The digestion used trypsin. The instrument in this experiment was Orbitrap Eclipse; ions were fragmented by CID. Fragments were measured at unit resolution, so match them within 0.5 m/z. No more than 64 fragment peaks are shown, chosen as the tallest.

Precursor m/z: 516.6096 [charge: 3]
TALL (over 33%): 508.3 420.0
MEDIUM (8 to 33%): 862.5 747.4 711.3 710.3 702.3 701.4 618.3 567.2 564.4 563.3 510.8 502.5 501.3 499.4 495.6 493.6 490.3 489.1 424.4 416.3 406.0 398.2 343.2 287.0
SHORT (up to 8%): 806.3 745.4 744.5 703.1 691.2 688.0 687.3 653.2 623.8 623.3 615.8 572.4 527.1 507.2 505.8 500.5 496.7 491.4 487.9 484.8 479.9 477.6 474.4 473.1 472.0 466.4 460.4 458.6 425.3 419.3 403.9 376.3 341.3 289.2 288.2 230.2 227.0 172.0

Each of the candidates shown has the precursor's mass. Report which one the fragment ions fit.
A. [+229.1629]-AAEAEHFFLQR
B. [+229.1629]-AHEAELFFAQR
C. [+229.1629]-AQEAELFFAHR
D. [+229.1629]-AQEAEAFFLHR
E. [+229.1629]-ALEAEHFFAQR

Candidate A, [+229.1629]-AAEAEHFFLQR.

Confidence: high, 99%
Peak assignments: 420.0 -> b6++, 701.4 -> b5, 424.4 -> y6++, 416.3 -> y3, 710.3 -> y5, 563.3 -> y4, 493.6 -> b7++, 510.8 -> p-H2O+++, 501.3 -> b3, 489.1 -> y7++, 564.4 -> y4 isotope, 567.2 -> b8++, 398.2 -> y3-H2O, 702.3 -> b5 isotope, 572.4 -> b4, 687.3 -> b10++, 623.3 -> b9++